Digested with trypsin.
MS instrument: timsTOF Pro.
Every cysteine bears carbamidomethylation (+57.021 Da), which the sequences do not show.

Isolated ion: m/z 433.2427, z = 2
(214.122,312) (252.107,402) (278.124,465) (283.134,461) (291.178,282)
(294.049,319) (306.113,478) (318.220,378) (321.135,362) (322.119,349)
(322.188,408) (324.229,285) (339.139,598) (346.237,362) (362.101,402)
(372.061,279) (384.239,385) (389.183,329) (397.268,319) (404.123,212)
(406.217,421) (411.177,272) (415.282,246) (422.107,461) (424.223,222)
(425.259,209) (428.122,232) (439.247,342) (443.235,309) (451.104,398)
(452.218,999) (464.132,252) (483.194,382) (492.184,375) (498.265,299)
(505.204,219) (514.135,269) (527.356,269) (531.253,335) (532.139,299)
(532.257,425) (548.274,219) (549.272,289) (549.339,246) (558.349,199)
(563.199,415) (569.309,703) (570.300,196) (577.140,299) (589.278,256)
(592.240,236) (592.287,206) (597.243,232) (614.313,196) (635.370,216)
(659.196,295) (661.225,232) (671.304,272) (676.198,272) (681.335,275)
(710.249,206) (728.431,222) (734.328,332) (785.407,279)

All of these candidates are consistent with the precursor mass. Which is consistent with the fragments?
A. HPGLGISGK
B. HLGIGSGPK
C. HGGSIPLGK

Final answer: C, HGGSIPLGK. Match counts for b and y ions: 1 for A, 1 for B and 6 for C.

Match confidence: 95%
What each peak is: 527.356 is y(5), 728.431 is y(8), 252.107 is b(3), 339.139 is b(4), 452.218 is b(5), 549.272 is b(6), 321.135 is b(4)-H2O, 531.253 is b(6)-H2O, 424.223 is a(5)